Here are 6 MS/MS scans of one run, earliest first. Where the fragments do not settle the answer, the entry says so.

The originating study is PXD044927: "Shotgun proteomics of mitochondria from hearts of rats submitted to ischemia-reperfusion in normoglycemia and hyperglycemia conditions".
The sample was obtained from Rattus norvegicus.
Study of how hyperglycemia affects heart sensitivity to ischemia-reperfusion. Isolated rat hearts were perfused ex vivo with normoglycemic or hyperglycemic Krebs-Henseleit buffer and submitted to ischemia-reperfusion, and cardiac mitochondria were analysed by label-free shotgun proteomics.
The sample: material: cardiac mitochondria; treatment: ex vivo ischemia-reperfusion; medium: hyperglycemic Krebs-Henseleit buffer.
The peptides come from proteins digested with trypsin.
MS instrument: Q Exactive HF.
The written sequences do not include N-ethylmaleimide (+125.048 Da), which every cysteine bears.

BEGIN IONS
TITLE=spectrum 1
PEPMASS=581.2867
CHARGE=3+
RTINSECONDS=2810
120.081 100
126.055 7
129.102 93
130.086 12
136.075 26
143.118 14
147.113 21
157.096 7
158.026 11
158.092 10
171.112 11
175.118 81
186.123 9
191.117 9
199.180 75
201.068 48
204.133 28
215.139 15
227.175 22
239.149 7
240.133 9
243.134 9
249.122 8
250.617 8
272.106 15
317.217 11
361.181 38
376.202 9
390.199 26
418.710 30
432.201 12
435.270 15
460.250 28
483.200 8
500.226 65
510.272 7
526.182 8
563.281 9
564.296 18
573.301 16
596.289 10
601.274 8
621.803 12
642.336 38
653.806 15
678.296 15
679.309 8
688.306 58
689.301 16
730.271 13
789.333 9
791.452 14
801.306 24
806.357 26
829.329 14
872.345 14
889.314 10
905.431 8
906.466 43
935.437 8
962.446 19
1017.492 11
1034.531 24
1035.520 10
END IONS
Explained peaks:
imm. F	120.08
y1	175.12
b5	642.34
b7++	418.71
b6++	390.20
y6	806.36
y8	962.45
y5	678.30
y1-NH3	158.09
y6-NH3	789.33
y7	905.43
Likeliest peptide: RLWADHGVQACFGR via the M+1 peak
Match probability: 0.90
PTMs: only the fixed ones
Theoretical neutral mass: 1739.8314 Da
Observed mass: 1740.838 Da (M+1 peak)

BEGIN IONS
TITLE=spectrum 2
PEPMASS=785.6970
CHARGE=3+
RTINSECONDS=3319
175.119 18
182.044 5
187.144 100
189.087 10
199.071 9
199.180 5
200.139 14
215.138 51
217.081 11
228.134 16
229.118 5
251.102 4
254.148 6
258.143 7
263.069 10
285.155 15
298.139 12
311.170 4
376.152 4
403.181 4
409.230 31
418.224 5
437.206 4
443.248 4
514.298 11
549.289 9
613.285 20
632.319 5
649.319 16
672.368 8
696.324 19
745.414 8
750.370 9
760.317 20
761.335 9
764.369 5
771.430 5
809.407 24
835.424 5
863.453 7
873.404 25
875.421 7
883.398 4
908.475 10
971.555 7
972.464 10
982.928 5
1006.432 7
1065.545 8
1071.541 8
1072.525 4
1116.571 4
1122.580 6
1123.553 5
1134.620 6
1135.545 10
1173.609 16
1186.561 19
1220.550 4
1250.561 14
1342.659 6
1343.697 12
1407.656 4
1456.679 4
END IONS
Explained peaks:
a2	187.14
b2	215.14
y3	409.23
y7	873.40
y6	760.32
y1	175.12
y10	1250.56
y9	1135.55
internal DM(+15.99)	263.07
y8	972.46
internal ID	229.12
y16++	883.40
y7++	437.21
b4	443.25
b12	1220.55
internal IDM(+15.99)	376.15
Likeliest peptide: TIIDM(+15.99)SSANGVDYVIMGM(+31.99)PHR
Match probability: 0.45
Close rivals: TIIDM(+15.99)SSANGVDYVIM(+31.99)GMPHR, probability 0.40
Too few site-determining ions to place the modification firmly.
Observed mass: 2354.069 Da

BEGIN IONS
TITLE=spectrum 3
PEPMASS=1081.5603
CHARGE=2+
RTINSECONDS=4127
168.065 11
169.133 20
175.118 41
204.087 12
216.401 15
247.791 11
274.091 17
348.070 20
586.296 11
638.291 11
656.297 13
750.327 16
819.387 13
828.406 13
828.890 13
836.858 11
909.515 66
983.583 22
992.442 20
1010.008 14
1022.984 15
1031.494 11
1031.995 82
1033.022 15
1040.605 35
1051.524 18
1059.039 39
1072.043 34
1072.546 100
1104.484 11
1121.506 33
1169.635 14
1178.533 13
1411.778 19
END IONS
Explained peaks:
prec-NH3++	1072.55
y16++	909.52
y1	175.12
y10	1040.61
prec-H2O++	1072.04
b8	1121.51
y9	983.58
b7	992.44
y13	1411.78
b5	750.33
y11	1169.64
b9	1178.53
b14-NH3++	828.89
b14-H2O++	828.41
b10++	638.29
b8-NH3	1104.48
Likeliest peptide: CDLHRLEEGPPVTTVLTR via the M+1 peak
Match probability: 0.90
PTMs: only the fixed ones
Theoretical neutral mass: 2160.0997 Da
Observed mass: 2161.106 Da (M+1 peak)

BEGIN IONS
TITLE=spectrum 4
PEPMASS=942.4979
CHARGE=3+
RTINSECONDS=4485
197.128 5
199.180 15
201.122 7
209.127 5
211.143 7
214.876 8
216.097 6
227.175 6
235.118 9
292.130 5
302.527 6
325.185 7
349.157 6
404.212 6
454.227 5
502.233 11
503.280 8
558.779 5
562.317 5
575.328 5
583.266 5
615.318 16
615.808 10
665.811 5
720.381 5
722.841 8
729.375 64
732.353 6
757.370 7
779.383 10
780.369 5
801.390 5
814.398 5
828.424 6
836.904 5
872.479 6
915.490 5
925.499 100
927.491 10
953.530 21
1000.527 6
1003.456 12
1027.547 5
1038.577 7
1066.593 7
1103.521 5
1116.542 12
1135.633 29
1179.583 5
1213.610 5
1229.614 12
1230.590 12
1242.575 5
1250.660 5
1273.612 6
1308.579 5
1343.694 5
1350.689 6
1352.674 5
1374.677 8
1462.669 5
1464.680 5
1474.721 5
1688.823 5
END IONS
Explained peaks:
y8	925.50
y6	729.38
y10	1135.63
b12++	615.32
a2	199.18
b12	1229.61
b15-NH3++	779.38
internal PH	235.12
y4	503.28
internal IP	211.14
internal LS	201.12
internal NPI	325.19
y9	1038.58
b2	227.18
y3	404.21
internal TN	216.10
internal PEVQ	454.23
b5	575.33
internal PEVQE	583.27
internal PV	197.13
b16	1688.82
Likeliest peptide: LIPHNPNAGLSDLMTNPIPVPEVQEK via the M+2 peak
Match probability: 0.55
Close rivals: LIPHNPN(+0.98)AGLSDLMTNPIPVPEVQEK via the M+1 peak, probability 0.20; LIPHNPNAGLSDLMTN(+0.98)PIPVPEVQEK via the M+1 peak, probability 0.10
A deamidated peptide is hard to tell from a heavier isotope of the unmodified one.
Observed mass: 2824.472 Da (M+2 peak)

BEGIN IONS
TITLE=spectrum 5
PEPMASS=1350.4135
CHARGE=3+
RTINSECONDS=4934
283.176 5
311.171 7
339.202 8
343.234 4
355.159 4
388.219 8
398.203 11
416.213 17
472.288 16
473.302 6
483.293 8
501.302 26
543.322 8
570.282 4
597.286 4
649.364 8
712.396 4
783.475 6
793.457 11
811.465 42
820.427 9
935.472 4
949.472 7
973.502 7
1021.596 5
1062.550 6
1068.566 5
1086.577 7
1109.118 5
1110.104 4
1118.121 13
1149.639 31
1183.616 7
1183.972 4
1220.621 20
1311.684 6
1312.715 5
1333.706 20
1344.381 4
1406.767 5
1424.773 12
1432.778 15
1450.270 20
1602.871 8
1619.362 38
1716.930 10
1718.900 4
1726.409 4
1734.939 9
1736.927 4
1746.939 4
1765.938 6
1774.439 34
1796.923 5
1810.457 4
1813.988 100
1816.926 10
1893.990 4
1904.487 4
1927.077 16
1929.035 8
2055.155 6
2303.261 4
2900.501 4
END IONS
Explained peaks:
y17	1813.99
b9	811.47
y29++	1619.36
y33++	1774.44
b5	501.30
y26++	1450.27
y11	1220.62
y12	1333.71
y4	472.29
y18	1927.08
y13	1432.78
b21++	1118.12
b9-H2O	793.46
y16	1716.93
y7	820.43
internal KTSA	388.22
internal PLQ	339.20
b5-H2O	483.29
b37-NH3++	1929.04
y5	543.32
y15	1602.87
y8	949.47
internal PGGV	311.17
y33-NH3++	1765.94
y19	2055.16
y9	1062.55
b21-H2O++	1109.12
b11	1021.60
y17-NH3	1796.92
prec-NH3+++	1344.38
b3	343.23
internal PQELE	597.29
internal PQE	355.16
y21	2303.26
b8	712.40
Likeliest peptide: LKTSAPGGVPLQPQELEFTKLPNGLVIASLENYAPLSR via the M+1 peak
Match probability: 0.99
PTMs: none
Theoretical neutral mass: 4047.2045 Da
Observed mass: 4048.219 Da (M+1 peak)

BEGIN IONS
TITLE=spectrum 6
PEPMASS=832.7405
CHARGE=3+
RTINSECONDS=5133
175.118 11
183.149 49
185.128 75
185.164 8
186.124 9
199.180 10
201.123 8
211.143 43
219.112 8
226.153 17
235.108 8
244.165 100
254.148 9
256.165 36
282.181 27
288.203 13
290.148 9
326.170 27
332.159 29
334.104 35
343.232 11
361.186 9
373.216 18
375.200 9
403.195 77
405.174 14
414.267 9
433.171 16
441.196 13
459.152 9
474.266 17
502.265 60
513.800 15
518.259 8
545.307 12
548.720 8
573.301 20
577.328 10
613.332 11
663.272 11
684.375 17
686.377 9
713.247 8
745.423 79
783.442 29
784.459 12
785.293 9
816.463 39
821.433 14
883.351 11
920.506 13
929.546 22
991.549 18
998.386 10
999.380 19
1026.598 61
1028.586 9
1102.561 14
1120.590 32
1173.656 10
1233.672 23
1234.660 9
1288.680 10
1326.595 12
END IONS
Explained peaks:
y2	244.17
y7	745.42
internal APAY	403.20
b2	185.13
y10	1026.60
internal PAYAV	502.27
y8	816.46
b3	256.17
internal PAY	332.16
internal PLA	282.18
internal DPI	326.17
y9	929.55
y7++	373.22
y2-H2O	226.15
b5	474.27
y10++	513.80
internal DPID	441.20
b9	883.35
y3	343.23
internal PLAPAY	613.33
y12	1288.68
y5	577.33
y11	1173.66
b10	998.39
y4	414.27
internal AAF	290.15
internal AAFA	361.19
b7	713.25
Likeliest peptide: IAAFADAAVDPIDFPLAPAYAVPK, carrying an iron(III) ion in place of three protons (+52.911 Da) at an undetermined site
Match probability: 0.90
Observed mass: 2495.200 Da